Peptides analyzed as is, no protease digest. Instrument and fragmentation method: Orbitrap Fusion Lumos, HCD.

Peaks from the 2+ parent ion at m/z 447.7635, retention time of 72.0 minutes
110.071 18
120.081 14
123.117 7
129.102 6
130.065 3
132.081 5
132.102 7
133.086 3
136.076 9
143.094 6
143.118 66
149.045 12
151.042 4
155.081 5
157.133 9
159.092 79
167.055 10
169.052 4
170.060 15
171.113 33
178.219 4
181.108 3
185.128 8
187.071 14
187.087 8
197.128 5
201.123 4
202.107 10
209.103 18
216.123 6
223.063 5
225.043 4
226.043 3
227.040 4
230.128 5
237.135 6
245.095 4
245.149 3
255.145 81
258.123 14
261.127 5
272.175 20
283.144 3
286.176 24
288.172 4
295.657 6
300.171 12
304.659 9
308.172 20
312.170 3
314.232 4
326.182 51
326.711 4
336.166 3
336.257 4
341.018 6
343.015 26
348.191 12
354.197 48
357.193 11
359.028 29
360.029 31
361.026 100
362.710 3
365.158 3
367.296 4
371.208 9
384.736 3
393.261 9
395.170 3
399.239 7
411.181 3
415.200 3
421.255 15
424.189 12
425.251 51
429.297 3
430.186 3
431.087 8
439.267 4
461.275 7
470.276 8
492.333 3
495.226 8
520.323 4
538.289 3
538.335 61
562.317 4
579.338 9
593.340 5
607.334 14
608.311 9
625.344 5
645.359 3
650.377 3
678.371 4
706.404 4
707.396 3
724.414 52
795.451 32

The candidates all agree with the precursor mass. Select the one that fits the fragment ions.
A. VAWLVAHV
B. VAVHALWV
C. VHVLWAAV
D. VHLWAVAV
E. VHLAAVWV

It's A: VAWLVAHV. Matches (b and y ions) = 10 for A, 5 for B, 3 for C, 4 for D and 3 for E.

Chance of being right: 99%
Peak labels:
ion	m/z
imm. H	110.071
a2+	143.118
imm. W	159.092
b2+	171.113
internal AH-CO	181.108
internal AH	209.103
internal AW-CO	230.128
y2-H2O+	237.135
y2+	255.145
internal AW	258.123
internal WL-CO	272.175
internal WL	300.171
y3-H2O+	308.172
y3+	326.182
b3+	357.193
y6++	362.710
internal AWL	371.208
internal WLV	399.239
internal LVAH	421.255
y4+	425.251
b4+	470.276
y5+	538.335
y6+	724.414
y7+	795.451